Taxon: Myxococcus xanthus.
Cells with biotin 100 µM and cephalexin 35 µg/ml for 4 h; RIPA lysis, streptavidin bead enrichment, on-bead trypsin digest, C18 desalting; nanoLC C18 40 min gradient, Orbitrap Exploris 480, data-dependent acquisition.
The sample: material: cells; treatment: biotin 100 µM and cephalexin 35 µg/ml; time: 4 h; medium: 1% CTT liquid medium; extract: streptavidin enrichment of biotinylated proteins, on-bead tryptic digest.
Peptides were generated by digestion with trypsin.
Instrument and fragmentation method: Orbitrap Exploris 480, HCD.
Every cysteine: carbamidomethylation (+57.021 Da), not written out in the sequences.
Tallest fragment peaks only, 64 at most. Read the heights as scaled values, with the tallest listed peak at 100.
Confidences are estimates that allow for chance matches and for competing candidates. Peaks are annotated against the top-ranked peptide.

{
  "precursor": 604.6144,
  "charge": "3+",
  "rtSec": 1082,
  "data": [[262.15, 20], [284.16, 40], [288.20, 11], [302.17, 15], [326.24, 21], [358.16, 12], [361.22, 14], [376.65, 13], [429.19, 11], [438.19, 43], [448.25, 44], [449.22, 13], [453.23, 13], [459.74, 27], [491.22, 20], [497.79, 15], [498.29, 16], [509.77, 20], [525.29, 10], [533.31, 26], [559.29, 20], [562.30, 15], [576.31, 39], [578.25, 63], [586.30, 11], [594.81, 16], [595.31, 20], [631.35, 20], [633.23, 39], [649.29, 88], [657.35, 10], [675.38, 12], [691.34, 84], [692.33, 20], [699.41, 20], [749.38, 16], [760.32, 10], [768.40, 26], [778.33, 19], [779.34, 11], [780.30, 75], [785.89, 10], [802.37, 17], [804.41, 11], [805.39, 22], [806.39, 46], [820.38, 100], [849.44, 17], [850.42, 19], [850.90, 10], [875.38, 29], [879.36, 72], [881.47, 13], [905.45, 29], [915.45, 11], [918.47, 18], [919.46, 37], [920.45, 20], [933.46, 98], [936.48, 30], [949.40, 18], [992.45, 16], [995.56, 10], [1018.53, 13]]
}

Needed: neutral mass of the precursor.
1810.821 Da [(m/z − 1.00728) × 3].

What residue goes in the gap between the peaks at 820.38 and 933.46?
Observed difference: 113.08. Matching residue: leucine or isoleucine (L/I). Residue mass: 113.08.

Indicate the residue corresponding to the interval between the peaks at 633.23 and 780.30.
The gap equals 147.07 and corresponds to phenylalanine (F), which has a residue mass of 147.07.

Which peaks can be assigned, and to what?
262.15 -> y2 +SR | 361.22 -> y3 +V | 448.25 -> y4 +S | 576.31 -> y5 +Q | 691.34 -> y6 +D | 820.38 -> y7 +E | 933.46 -> y8 +L | 633.23 -> b5 | 780.30 -> b6 +F | 879.36 -> b7 +V | 992.45 -> b8 +L | 559.29 -> y5-NH3 | 802.37 -> y7-H2O | 915.45 -> y8-H2O | 358.16 -> internal LED

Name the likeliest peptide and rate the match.
1) NKDCDFVLEDQSVSR [very high]

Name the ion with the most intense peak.
The peak at m/z 820.38 is y7: the last 7 residues (EDQSVSR), charge 1+.

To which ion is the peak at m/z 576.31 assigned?
m/z 576.31 is due to y5, that is, the last 5 residues (QSVSR), charge 1+.